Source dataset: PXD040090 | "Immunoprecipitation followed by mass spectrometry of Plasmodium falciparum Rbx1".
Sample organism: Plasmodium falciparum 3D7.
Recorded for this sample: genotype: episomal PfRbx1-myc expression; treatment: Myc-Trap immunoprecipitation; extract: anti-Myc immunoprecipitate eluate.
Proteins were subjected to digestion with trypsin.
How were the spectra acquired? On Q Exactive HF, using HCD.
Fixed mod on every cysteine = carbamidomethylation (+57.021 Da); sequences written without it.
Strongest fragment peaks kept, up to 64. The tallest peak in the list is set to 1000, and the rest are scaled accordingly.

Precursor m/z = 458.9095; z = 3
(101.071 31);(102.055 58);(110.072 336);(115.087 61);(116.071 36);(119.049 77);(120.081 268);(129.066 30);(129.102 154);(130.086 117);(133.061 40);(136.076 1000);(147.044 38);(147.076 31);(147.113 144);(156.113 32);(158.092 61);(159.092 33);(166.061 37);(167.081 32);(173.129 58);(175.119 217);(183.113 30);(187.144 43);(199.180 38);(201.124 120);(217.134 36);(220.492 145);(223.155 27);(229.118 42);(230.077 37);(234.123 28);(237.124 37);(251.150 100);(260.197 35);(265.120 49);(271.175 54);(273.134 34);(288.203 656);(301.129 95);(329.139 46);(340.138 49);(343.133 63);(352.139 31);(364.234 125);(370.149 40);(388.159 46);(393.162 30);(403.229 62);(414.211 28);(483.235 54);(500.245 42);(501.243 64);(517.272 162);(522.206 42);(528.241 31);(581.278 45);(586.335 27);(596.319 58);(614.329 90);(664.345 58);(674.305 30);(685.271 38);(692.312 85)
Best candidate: ILHYSPFNDLR [confident, 98%]
Modified residues: none | Formula: C64H95N17O17 | Precursor error: -1.8 ppm | Cleavages seen: 7 of 10 | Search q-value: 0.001 | Precursor neutral mass: 1373.707 Da | Residues whose order the peaks leave open: I1-H3, Y4-S5
Identified fragments: {"y1": 175.12, "y2": 288.20, "y3": 403.23, "y4": 517.27, "y5": 664.35, "b3": 364.23, "b5": 614.33, "y1-NH3": 158.09, "y2-NH3": 271.18, "y4-NH3": 500.25, "b5-H2O": 596.32, "a2": 199.18, "a5": 586.34, "internal DL-CO": 201.12, "internal LH-CO": 223.16, "internal DL": 229.12, "internal ND": 230.08, "internal LH": 251.15, "internal HY-CO": 273.13, "internal HY": 301.13, "internal HYS-H2O": 370.15, "internal HYS": 388.16, "internal LHY": 414.21, "internal LHYS": 501.24, "imm H": 110.07, "imm F": 120.08, "imm Y": 136.08}